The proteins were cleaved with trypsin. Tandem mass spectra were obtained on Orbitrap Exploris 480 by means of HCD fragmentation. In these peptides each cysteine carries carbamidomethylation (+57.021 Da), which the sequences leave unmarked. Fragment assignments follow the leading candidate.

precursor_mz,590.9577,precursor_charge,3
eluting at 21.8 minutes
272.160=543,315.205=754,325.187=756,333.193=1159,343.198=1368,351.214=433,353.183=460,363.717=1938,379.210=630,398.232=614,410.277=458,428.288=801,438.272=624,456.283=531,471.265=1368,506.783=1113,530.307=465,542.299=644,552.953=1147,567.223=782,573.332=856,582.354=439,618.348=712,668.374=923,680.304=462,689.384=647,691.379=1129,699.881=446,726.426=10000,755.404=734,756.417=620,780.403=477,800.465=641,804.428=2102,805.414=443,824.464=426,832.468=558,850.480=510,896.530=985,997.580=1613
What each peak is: {"618.348": "y5", "689.384": "y6", "567.223": "b4", "680.304": "b5"}
Possible identities:
1. YM[+15.9949]QQLSSLDAETLQK | probable, 90%
PTMs: oxidation on M2
Explained intensity: 6%
Cleavages seen: 4 of 14
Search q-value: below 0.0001
Observed mass: 1769.851 Da
Probable second peptide in the scan: IATGLPVAQGVR, 2+, precursor 591.35. Ions: b4 343.198, b5 456.283, y5 530.307, y7 726.426, y9 896.530, y10 997.580